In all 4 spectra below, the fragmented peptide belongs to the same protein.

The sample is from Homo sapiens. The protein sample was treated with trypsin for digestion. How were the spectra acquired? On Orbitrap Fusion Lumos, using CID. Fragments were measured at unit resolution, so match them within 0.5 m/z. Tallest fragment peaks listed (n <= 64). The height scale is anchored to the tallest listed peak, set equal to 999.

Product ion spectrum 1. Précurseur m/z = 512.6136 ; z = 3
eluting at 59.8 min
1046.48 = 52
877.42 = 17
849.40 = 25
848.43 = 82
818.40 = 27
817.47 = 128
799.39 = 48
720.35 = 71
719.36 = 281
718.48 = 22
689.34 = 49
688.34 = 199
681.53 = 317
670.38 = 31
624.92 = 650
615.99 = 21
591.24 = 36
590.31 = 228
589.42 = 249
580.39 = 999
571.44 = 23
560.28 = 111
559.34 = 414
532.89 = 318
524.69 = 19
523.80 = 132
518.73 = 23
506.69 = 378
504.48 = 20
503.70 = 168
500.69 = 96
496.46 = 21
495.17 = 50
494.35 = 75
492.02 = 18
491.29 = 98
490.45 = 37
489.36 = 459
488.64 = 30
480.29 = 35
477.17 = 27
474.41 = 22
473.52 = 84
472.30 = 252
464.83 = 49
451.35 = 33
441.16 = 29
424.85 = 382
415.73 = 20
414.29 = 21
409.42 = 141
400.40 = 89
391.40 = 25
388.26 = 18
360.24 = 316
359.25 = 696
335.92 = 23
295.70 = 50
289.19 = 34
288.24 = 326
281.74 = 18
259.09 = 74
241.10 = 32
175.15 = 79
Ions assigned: 175.15 is y1 +R, 288.24 is y2 +L, 359.25 is y3 +A, 472.30 is y4 +L, 559.34 is y5 +S, 688.34 is y6 +E, 817.47 is y7 +E, 409.42 is y7(2+), 491.29 is b2 +[+304.2071]-AD, 719.36 is b4 +VE, 848.43 is b5 +E, 424.85 is b5(2+), 489.36 is b6(2+) +E, 532.89 is b7(2+) +S, 589.42 is b8(2+) +L, 624.92 is b9(2+) +A, 681.53 is b10(2+) +L, 670.38 is y6-H2O, 799.39 is y7-H2O, 400.40 is y7-H2O(2+), 480.29 is b6-H2O(2+), 1046.48 is b7-H2O, 580.39 is b8-H2O(2+), 506.69 is precursor-H2O(3+), 560.28 is y5 isotope, 689.34 is y6 isotope, 720.35 is b4 isotope, 818.40 is y7 isotope, 849.40 is b5 isotope
Suggested sequence: [+304.2071]-ADVEEESLALR
Reliability: very strong

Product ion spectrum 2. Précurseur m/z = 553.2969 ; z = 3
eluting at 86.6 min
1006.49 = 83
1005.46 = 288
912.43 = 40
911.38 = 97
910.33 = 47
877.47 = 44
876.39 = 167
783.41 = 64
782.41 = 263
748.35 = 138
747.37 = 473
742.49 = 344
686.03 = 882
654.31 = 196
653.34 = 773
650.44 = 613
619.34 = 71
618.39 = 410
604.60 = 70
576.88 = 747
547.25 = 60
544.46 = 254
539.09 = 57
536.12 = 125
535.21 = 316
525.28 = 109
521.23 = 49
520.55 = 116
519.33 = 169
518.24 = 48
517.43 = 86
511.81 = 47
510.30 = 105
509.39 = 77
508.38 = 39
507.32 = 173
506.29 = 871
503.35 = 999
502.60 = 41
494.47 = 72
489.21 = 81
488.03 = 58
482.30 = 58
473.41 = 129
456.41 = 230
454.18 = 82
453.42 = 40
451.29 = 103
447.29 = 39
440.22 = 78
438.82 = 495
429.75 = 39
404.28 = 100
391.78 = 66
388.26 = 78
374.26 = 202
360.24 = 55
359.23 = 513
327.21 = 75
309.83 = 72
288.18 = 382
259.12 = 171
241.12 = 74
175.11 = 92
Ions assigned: 175.11 is y1 +R, 288.18 is y2 +L, 359.23 is y3 +A, 506.29 is y4 +F, 653.34 is y5 +F, 327.21 is y5(2+), 782.41 is y6 +E, 391.78 is y6(2+), 911.38 is y7 +E, 456.41 is y7(2+), 521.23 is y8(2+) +E, 404.28 is b1 +[+304.2071]-V, 519.33 is b2 +D, 618.39 is b3 +V, 747.37 is b4 +E, 374.26 is b4(2+), 876.39 is b5 +E, 438.82 is b5(2+), 1005.46 is b6 +E, 503.35 is b6(2+), 576.88 is b7(2+) +F, 650.44 is b8(2+) +F, 686.03 is b9(2+) +A, 742.49 is b10(2+) +L, 489.21 is y4-NH3, 447.29 is y7-H2O(2+), 511.81 is y8-H2O(2+), 429.75 is b5-H2O(2+), 360.24 is y3 isotope, 507.32 is y4 isotope, 619.34 is b3 isotope, 654.31 is y5 isotope, 748.35 is b4 isotope, 783.41 is y6 isotope, 877.47 is b5 isotope, 912.43 is y7 isotope, 1006.49 is b6 isotope
Suggested sequence: [+304.2071]-VDVEEEFFALR
Reliability: very strong

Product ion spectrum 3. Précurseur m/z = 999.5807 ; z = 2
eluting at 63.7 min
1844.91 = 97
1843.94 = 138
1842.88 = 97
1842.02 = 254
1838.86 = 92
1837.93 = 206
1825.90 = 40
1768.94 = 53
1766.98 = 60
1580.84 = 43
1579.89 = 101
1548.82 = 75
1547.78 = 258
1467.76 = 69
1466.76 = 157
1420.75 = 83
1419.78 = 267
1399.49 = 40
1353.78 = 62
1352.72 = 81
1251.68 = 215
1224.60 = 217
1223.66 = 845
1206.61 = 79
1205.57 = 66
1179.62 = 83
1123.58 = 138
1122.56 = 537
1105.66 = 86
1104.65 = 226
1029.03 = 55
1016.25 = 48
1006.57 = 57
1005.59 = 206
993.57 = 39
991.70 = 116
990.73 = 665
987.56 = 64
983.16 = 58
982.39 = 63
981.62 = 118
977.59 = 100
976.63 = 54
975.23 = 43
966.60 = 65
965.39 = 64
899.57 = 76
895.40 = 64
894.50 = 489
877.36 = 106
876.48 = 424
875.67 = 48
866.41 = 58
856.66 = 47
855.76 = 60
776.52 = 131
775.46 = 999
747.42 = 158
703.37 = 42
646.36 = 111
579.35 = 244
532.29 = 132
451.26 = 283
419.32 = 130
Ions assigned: 451.26 is y1 +K[+304.2071], 579.35 is y2 +Q, 775.46 is y4 +PV, 876.48 is y5 +T, 1005.59 is y6 +E, 1104.65 is y7 +V, 1251.68 is y8 +F, 1352.72 is y9 +T, 1466.76 is y10 +N, 1579.89 is y11 +I, 419.32 is b1 +[+304.2071]-N, 532.29 is b2 +I, 646.36 is b3 +N, 747.42 is b4 +T, 894.50 is b5 +F, 993.57 is b6 +V, 1122.56 is b7 +E, 1223.66 is b8 +T, 1419.78 is b10 +PV, 1547.78 is b11 +Q, 987.56 is y6-H2O, 976.63 is b6-NH3, 1205.57 is b8-H2O, 1206.61 is b8-NH3, 866.41 is a5, 990.73 is precursor-H2O(2+), 776.52 is y4 isotope, 895.40 is b5 isotope, 1006.57 is y6 isotope, 1105.66 is y7 isotope, 1123.58 is b7 isotope, 1224.60 is b8 isotope, 1353.78 is y9 isotope, 1420.75 is b10 isotope, 1467.76 is y10 isotope, 1548.82 is b11 isotope, 1580.84 is y11 isotope
Suggested sequence: [+304.2071]-NINTFVETPVQK[+304.2071]
Reliability: very strong

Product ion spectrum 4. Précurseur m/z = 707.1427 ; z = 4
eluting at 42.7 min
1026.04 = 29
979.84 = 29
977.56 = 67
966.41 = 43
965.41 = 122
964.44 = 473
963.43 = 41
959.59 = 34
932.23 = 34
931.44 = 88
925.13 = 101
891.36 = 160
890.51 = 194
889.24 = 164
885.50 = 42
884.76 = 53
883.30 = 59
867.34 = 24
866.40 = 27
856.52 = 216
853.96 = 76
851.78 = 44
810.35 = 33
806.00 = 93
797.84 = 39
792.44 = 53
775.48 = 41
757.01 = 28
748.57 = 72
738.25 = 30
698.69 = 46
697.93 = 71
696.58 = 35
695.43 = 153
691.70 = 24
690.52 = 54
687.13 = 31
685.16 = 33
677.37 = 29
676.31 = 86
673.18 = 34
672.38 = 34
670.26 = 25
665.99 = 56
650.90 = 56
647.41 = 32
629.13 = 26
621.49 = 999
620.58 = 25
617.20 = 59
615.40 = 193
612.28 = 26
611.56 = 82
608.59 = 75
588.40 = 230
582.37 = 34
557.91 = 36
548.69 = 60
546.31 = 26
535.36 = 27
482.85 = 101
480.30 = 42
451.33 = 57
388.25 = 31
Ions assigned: 451.33 is y1 +K[+304.2071], 695.43 is y3 +ED, 810.35 is y4 +D, 964.44 is y6 +PG, 482.85 is y6(2+), 806.00 is y9(2+) +DK[+304.2071]V, 856.52 is y10(2+) +T, 925.13 is y11(2+) +H, 546.31 is b2 +[+304.2071]-QL, 647.41 is b3 +T, 775.48 is b4 +Q, 977.56 is b6 +TT, 588.40 is b10(3+), 931.44 is b11(2+) +V, 621.49 is b11(3+), 696.58 is y3 isotope, 965.41 is y6 isotope
Suggested sequence: [+304.2071]-QLTQTTHTDK[+304.2071]VPGDEDK[+304.2071]
Reliability: very strong

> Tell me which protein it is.
Proliferation marker protein Ki-67 (MKI67, P46013).